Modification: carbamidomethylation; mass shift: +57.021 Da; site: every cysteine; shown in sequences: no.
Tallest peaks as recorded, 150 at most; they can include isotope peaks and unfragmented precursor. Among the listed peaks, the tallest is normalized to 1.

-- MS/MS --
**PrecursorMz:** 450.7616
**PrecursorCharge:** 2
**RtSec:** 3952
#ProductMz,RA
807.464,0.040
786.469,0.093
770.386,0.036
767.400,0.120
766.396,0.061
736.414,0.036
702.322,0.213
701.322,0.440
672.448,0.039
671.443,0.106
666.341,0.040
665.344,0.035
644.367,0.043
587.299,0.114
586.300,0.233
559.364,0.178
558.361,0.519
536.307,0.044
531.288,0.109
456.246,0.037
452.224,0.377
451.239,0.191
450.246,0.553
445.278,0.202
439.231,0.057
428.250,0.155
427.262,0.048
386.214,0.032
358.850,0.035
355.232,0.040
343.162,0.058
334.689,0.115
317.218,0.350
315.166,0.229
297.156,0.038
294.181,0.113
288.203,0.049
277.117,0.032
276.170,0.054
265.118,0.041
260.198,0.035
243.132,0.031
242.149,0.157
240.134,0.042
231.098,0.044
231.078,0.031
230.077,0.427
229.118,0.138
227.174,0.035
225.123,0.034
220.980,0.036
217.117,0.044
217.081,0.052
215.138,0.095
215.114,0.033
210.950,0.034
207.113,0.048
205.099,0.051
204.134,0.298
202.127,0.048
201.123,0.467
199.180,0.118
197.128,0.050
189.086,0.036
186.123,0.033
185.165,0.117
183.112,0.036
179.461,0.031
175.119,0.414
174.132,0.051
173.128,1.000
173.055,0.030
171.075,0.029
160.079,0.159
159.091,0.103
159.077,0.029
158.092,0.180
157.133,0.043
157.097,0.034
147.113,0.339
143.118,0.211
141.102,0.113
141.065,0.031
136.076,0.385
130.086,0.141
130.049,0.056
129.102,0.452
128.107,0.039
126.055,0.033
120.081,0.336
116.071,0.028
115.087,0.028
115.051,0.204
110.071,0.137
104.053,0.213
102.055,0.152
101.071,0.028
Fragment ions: 147.11 -> y(1) +K, 204.13 -> y(2) +G, 317.22 -> y(3) +L, 445.28 -> y(4) +Q, 558.36 -> y(5) +I, 671.44 -> y(6) +I, 786.47 -> y(7) +D, 115.05 -> b(2) +GG, 230.08 -> b(3) +D, 343.16 -> b(4) +I, 456.25 -> b(5) +I, 129.10 -> y(1)-H2O, 130.09 -> y(1)-NH3, 186.12 -> y(2)-H2O, 428.25 -> y(4)-NH3, 315.17 -> a(4), 355.23 -> int(IIQ), 101.07 -> Q immonium, 231.08 -> b(3) iso1, 559.36 -> y(5) iso1, 672.45 -> y(6) iso1
Potential peptides:
1. GGDIIQLGK (firm)
Modifications: none; Theoretical neutral mass: 899.5076 Da; Precursor error: +1.1 ppm; Share of listed intensity explained: 31%; Bonds covered: 7 of 8; Measured neutral mass: 899.509 Da; Order taken from the database: none

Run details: Protease: trypsin. Instrument and fragmentation method: Q Exactive HF, HCD.